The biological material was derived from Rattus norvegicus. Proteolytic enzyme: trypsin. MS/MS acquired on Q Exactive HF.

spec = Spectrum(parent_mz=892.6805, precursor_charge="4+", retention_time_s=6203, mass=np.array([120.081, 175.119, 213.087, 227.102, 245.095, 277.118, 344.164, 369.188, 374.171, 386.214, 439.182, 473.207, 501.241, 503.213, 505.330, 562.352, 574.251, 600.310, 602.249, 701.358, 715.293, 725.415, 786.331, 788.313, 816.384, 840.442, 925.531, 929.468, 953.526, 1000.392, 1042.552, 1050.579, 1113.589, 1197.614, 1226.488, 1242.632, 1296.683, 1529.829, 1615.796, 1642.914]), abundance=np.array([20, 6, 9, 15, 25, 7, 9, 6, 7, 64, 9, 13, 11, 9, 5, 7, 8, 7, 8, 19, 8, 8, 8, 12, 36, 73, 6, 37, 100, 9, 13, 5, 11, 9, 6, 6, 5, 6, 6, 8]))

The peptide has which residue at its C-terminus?
Arginine (R).

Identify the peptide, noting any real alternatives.
[TMTpro]-SLGYDLPM[Oxidation]VEEGEPDPEFEAILDTVDPNR, probability 0.99

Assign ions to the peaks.
953.526 b6; 840.442 b5; 386.214 y3; 929.468 y8; 816.384 y7; 245.095 int(PM[Oxidation]); 120.081 imm. F; 701.358 y6; 227.102 int(EP); 1042.552 y9; 473.207 int(DLPM[Oxidation]); 1113.589 y10; 501.241 y4; 344.164 int(PM[Oxidation]V); 439.182 int(EPDP); 503.213 int(PEFE); 213.087 int(PD); 1197.614 b8; 574.251 int(PEFEA); 715.293 int(PDPEFE); 725.415 b4; 602.249 int(PM[Oxidation]VEE); 374.171 int(PEF); 600.310 y5; 562.352 b3; 277.118 int(EF); 1242.632 y11; 925.531 a6; 175.119 y1; 369.188 y3-NH3; 1615.796 y14; 1296.683 b9; 1050.579 b7; 505.330 b2

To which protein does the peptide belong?
Spectrin alpha chain, non-erythrocytic 1 (Sptan1, P16086), residues 2354 to 2382; it is shared, with other genes numbering 2.

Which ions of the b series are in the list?
b2, b3, b4, b5, b6, b7, b8 and b9.